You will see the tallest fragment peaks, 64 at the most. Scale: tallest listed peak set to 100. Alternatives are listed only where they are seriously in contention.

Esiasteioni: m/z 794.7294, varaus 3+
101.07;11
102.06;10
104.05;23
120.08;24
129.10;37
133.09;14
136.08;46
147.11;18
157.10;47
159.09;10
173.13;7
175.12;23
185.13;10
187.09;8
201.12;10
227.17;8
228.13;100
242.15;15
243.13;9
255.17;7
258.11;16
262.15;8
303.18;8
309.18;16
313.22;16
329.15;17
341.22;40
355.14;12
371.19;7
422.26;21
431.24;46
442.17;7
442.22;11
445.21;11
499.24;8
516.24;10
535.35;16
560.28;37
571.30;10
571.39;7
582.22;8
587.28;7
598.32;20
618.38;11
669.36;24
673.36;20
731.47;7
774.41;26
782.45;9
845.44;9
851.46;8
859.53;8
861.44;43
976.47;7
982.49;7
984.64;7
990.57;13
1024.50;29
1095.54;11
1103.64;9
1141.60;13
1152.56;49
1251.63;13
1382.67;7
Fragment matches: {"175.12": "y1+", "303.18": "y2+", "431.24": "y4+", "560.28": "y5+", "673.36": "y6+", "774.41": "y7+", "861.44": "y8+", "1024.50": "y9+", "1095.54": "y10+", "1152.56": "y11+", "1251.63": "y12+", "1382.67": "y13+", "157.10": "b1+", "228.13": "b2+", "341.22": "b3+", "598.32": "b5+", "669.36": "b6+", "782.45": "b7+", "851.46": "b8-H2O+", "129.10": "a1+", "313.22": "a3+", "173.13": "int. LS-CO", "185.13": "int. AI", "201.12": "int. LS", "242.15": "int. IQ", "243.13": "int. LE", "258.11": "int. QE", "329.15": "int. QEA", "371.19": "int. IQE", "101.07": "immonium Q", "102.06": "immonium E", "104.05": "immonium M", "136.08": "immonium Y"}
First choice: (+43.01)-LAIQEALSMMVGAYSTLEGAQR
Confidence: secure
Mods: carbamylation on the N-terminus
Monoisotopic mass: 2381.1719 Da
Precursor mass error: -2.3 ppm
Bond coverage: 18 of 21
Species: Homo sapiens
Residues whose order the peaks leave open: Q4-E5, S8-M9, G19-A20

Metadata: Sampled organism(s): Homo sapiens. Sample conditions: material: cell line; strain: 59M. Digested with trypsin. MS/MS fragmentation: HCD.